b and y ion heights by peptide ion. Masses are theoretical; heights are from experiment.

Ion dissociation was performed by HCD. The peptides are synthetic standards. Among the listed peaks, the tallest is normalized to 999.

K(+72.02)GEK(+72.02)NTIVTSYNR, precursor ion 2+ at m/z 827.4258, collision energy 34
175.119 <169> (y1)
258.145 <344> (b2)
289.162 <143> (y2)
387.187 <762> (b3)
452.225 <132> (y3)
539.257 <343> (y4)
587.304 <250> (b4)
640.305 <871> (y5)
701.346 <91> (b5)
739.373 <999> (y6)
740.370 <211> (b12^2)
802.394 <96> (b6)
852.457 <555> (y7)
915.478 <31> (b7)
953.505 <566> (y8)
1067.548 <902> (y9)
1267.664 <435> (y10)
1396.707 <194> (y11)
1453.728 <335> (y12)

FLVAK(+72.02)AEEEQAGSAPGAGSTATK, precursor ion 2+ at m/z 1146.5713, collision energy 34
147.113 <51> (y1)
248.160 <69> (y2)
261.160 <254> (b2)
319.198 <36> (y3)
360.228 <146> (b3)
420.245 <61> (y4)
431.265 <82> (b4)
507.277 <49> (y5)
564.299 <147> (y6)
631.381 <86> (b5)
635.336 <55> (y7)
692.357 <42> (y8)
702.419 <53> (b6)
789.410 <999> (y9)
831.461 <53> (b7)
860.447 <195> (y10)
947.479 <71> (y11)
1004.501 <323> (y12)
1075.538 <222> (y13)
1089.546 <35> (b9)
1203.596 <65> (y14)
1332.639 <62> (y15)
1461.682 <66> (y16)
1590.724 <64> (y17)
1661.761 <104> (y18)
1861.877 <32> (y19)

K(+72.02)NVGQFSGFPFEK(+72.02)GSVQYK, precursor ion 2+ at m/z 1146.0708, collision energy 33
147.113 <137> (y1)
310.176 <192> (y2)
315.166 <999> (b2)
414.235 <528> (b3)
438.235 <150> (y3)
471.256 <109> (b4)
537.303 <119> (y4)
599.315 <122> (b5)
624.335 <108> (y5)
681.357 <465> (y6)
701.356 <59> (y11^2)
746.383 <44> (b6)
881.473 <477> (y7)
927.457 <59> (b16^2)
1010.515 <141> (y8)
1037.505 <40> (b9)
1157.584 <41> (y9)
1254.636 <641> (y10)
1401.705 <79> (y11)
1458.726 <88> (y12)
1545.758 <116> (y13)
1692.827 <49> (y14)

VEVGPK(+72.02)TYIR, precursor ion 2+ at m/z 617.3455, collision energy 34
175.119 <392> (y1)
229.118 <711> (b2)
288.203 <117> (y2)
328.187 <28> (b3)
385.208 <19> (b4)
425.245 <514> (y6^2)
451.266 <71> (y3)
453.756 <287> (y7^2)
503.290 <71> (y8^2)
552.314 <228> (y4)
752.430 <141> (y5)
849.483 <381> (y6)
906.504 <999> (y7)
1005.573 <539> (y8)
1134.615 <71> (y9)